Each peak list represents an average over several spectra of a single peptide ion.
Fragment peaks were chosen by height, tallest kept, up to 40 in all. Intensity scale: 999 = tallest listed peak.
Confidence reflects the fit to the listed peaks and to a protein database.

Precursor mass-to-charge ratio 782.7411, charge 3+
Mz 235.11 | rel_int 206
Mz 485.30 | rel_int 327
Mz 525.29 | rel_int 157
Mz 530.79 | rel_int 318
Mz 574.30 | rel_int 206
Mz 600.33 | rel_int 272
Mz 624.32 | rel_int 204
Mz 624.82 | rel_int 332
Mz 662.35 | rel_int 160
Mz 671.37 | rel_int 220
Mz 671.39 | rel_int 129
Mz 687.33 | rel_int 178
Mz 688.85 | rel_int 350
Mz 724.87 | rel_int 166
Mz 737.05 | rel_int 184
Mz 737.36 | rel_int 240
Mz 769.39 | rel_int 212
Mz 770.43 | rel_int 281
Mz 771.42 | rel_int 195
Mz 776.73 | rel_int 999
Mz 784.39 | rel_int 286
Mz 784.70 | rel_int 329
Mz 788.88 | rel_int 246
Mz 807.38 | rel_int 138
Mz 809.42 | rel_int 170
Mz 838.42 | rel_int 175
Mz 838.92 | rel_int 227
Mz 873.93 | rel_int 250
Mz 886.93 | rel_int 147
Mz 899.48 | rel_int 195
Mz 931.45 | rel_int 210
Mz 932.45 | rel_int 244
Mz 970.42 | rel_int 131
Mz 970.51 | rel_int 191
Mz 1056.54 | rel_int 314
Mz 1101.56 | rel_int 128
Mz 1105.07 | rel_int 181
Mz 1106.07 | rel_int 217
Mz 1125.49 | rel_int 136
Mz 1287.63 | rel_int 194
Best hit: HPNILSFLHSTEAEVADGPAIK (firm)
Mods: none
Calculated monoisotopic mass: 2345.2016 Da
Matched intensity: 65%
Cleavages seen: 12 of 21
Peak identities: 235.11 b2 | 485.30 y5 | 525.29 int PNILS | 600.33 y6 | 624.32 b11++ | 662.35 b6 | 671.37 y7 | 688.85 b12++ | 737.05 y21+++ | 769.39 y15++ | 770.43 y8 | 771.42 y8 isotope | 776.73 parent-H2O+++ | 788.88 b14++ | 809.42 b7 | 838.42 b15++ | 838.92 b15++ isotope | 873.93 b16++ | 899.48 y9 | 931.45 b17++ | 970.51 y10 | 1056.54 y20++ | 1105.07 y21++ | 1287.63 y13

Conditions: organism=Zea mays. Precursor fragmentation: CID.